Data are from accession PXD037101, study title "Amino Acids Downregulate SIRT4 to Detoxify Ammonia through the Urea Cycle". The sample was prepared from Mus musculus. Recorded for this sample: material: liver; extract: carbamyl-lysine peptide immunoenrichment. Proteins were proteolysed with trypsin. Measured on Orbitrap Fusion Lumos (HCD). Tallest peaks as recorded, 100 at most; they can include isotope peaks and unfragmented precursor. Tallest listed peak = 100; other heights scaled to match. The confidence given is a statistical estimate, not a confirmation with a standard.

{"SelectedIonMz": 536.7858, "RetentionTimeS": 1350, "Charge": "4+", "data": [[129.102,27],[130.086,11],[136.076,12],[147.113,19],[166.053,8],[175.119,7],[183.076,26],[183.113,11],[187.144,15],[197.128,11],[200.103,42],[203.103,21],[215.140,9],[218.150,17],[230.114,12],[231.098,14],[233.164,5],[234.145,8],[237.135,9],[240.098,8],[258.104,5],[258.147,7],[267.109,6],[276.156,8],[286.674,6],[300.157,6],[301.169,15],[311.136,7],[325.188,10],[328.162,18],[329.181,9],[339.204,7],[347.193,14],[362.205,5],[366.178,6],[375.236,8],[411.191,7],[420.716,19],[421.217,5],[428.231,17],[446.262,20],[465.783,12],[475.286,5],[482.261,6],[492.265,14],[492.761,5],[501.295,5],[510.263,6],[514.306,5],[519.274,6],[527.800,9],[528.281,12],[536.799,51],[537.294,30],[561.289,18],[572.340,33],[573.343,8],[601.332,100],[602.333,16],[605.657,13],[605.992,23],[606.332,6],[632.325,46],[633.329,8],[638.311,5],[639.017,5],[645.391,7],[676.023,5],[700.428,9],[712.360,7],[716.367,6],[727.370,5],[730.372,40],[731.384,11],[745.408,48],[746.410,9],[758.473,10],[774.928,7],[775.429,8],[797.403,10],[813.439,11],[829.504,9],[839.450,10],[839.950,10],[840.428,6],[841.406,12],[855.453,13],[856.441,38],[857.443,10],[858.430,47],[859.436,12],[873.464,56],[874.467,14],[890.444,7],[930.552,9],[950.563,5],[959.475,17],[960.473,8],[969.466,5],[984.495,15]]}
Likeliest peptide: TEVHESYYK[Carbamidomethyl]HLKPLQSK, 0.30; alternatively none of these, 0.70
Observed mass: 2143.114 Da
Labelled peaks:
y1-H2O	129.102
y1-NH3	130.086
immonium Y	136.076
y1	147.113
a2	203.103
b2	231.098
y2	234.145
y5(2+)	286.674
y3	362.205
y4	475.286
y5	572.340
y5 13C	573.343
y14(3+)	605.657
y14(3+) 13C	605.992
y14(3+) 13C2	606.332
y6	700.428
y12(2+)	774.928
y12(2+) 13C	775.429
y13(2+)	839.450
y13(2+) 13C	839.950